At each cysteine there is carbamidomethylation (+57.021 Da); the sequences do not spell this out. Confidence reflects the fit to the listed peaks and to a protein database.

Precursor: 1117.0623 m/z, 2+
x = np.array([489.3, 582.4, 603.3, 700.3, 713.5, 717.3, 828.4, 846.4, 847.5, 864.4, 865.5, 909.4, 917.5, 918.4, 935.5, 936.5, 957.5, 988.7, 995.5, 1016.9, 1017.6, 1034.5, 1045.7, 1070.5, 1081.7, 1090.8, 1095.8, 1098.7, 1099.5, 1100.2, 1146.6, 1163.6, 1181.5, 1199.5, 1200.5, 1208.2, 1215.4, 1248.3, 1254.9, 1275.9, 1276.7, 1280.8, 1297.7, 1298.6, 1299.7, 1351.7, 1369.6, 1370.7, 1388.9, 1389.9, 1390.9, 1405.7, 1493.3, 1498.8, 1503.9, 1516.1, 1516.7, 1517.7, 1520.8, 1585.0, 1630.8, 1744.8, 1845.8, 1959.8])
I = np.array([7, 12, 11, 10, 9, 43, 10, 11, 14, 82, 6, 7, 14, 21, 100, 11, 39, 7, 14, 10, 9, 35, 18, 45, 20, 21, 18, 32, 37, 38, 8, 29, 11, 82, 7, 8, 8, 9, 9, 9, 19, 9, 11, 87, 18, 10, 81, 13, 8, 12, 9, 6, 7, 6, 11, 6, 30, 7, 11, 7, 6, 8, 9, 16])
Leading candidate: [+42.0106]-LLLEAMDELEVAFNNTNVR [90%]
Elemental formula: C97H157N25O33S
Precursor error: +0.2 ppm
Share of listed intensity explained: 73%
Bonds covered: 12 of 18
Protein: Acetyl-CoA carboxylase 1 (ACACA, Q13085)
Order taken from the database: L1-M6, V18-R19
Peaks accounted for: y8 935.5, b11 1298.6, y7 864.4, b10 1199.5, b12 1369.6, b9 1070.5, y6 717.3, b8 957.5, y9 1034.5, b13 1516.7, y10 1163.6, y8-NH3 918.4, y11 1276.7, b11 iso1 1299.7, b17 1959.8, y8-H2O or y16-H2O++ 917.5, y7-NH3 847.5, b12 iso1 1370.7, b5 or y10++ 582.4, b10-H2O 1181.5, y8 iso1 936.5, y5 603.3, y13 1520.8, y7-H2O 846.4, b12-H2O 1351.7, y6-NH3 700.3, b7 828.4, b16 1845.8, b6 713.5, y10-NH3 1146.6, b15 1744.8, b10 iso1 1200.5, b13 iso1 1517.7, y4 489.3, b13-H2O 1498.8, y7 iso1 865.5, b14 1630.8, y12 1405.7

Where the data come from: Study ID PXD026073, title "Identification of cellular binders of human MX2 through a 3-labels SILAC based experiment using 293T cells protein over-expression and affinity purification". The sample was obtained from Homo sapiens. SILAC-labelled 293T cells transfected with tagged constructs; streptavidin affinity purification; pooled samples on SDS-PAGE, in-gel trypsin digestion; nanoLC C18 reversed phase, Orbitrap Velos Pro, data-dependent Top20 CID. Recorded for this sample: strain: 293T; material: cell lysate; extract: streptavidin affinity purification. The protease used was trypsin. Mass spectrometer: LTQ Orbitrap Velos. MS2 resolution: low (0.5 m/z tolerance).